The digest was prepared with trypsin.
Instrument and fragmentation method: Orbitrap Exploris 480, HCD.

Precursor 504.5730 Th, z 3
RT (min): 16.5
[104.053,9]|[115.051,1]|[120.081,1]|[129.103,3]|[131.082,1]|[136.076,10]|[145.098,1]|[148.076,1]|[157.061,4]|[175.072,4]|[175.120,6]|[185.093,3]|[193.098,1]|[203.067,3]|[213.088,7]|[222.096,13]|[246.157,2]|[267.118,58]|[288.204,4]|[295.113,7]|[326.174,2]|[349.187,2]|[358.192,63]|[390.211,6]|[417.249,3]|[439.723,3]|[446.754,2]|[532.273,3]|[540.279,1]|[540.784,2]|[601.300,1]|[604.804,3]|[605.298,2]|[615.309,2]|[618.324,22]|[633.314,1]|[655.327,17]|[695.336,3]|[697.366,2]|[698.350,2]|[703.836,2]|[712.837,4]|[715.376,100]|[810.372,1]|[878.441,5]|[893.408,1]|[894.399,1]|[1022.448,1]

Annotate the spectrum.
175.120: y1 | 288.204: y2 | 417.249: y3 | 532.273: y4 | 695.336: y5 | 810.372: y6 | 540.279: y8++ | 604.804: y9++ | 655.327: y10++ | 712.837: y11++ | 203.067: b2 | 703.836: y11-H2O++ | 175.072: a2 | 136.076: Y immonium | 540.784: y8++ isotope

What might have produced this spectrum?
SDTERIDYDEIR [99%]
Looks chimeric with: MYPDLSQR (2+), giving 295.113: b2 | 390.211: y3 | 618.324: y5 | 715.376: y6 | 878.441: y7